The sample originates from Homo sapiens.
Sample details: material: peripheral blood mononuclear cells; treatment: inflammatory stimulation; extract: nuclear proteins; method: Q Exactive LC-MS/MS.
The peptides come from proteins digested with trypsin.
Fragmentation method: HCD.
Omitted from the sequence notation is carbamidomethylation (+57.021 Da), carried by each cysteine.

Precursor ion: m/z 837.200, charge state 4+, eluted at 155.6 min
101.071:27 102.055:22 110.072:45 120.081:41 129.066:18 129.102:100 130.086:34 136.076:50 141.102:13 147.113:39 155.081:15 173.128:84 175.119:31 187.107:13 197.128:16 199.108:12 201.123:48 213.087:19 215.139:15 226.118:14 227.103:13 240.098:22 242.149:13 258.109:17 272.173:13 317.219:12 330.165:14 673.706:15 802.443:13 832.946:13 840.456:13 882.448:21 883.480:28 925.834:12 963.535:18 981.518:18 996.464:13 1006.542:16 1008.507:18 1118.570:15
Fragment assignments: 147.11 -> y1 +K | 317.22 -> y3 +GL | 673.71 -> y18³⁺ | 840.46 -> y22³⁺ | 925.83 -> y24³⁺ +QK | 963.54 -> y25³⁺ +L | 201.12 -> b2 +SL | 330.17 -> b3 +E | 129.10 -> y1-H2O | 130.09 -> y1-NH3 | 1006.54 -> y9-NH3 | 173.13 -> a2 | 832.95 -> precursor-NH3⁴⁺ | 242.15 -> internal AGL | 101.07 -> Imm-Q | 102.06 -> Imm-E | 110.07 -> Imm-H
Putative IDs:
1. SLEQLQKENKELRAEAERLGHELQQAGLK, 0.90
Modifications: none; Chemical formula: C142H241N45O48; Monoisotopic mass: 3344.7801 Da; Matched intensity: 54%; Bonds covered: 8 of 28; Taxon: Homo sapiens; Neutral mass: 3344.771 Da; Order not shown by the fragments: S1-L2, Q6-K7, E8-E11, L12-A26, G27-L28